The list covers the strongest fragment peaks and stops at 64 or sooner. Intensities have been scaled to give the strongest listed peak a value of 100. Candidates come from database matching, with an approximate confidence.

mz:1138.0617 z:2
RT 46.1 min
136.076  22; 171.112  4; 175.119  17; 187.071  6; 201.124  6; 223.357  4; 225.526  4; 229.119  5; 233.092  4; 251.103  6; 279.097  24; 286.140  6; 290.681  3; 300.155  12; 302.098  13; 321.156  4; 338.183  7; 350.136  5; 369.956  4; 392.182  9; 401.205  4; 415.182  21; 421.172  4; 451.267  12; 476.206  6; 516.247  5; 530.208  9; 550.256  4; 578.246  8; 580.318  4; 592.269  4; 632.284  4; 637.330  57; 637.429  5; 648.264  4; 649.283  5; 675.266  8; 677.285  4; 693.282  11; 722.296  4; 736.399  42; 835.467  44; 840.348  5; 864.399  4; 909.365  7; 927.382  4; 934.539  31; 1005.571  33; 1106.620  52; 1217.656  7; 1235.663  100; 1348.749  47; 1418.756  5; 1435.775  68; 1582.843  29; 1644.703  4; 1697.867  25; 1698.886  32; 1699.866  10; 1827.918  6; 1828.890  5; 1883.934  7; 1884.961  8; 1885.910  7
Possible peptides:
#1 YDLGEDFSIETAVVVGELYR - firm
Modifications: none
Precursor error: +1.4 ppm
Intensity explained: 82%
Order not fixed by the main ion series: Y1-D2, G4-E5, G16-E17
Assigned peaks:
136.076	imm(Y)
171.112	internal-LG
175.119	y1
187.071	internal-GE
201.124	internal-SI
229.119	internal-DL
251.103	a2
279.097	b2
286.140	internal-DLG
300.155	internal-LGE
302.098	internal-GED
321.156	y2-NH3
338.183	y2
350.136	internal-DFS
392.182	b3
401.205	internal-ETAV
415.182	internal-DLGE
451.267	y3
578.246	b5
637.330	y5
675.266	b6-H2O
736.399	y6
835.467	y7
840.348	b7
909.365	b8-H2O
927.382	b8
934.539	y8
1005.571	y9
1106.620	y10
1217.656	y11-H2O
1235.663	y11
1348.749	y12
1418.756	y13-NH3
1435.775	y13
1582.843	y14
1697.867	y15
1883.934	y17

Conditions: Cleaved with trypsin. The spectra come from Q Exactive HF, and fragmentation was by HCD.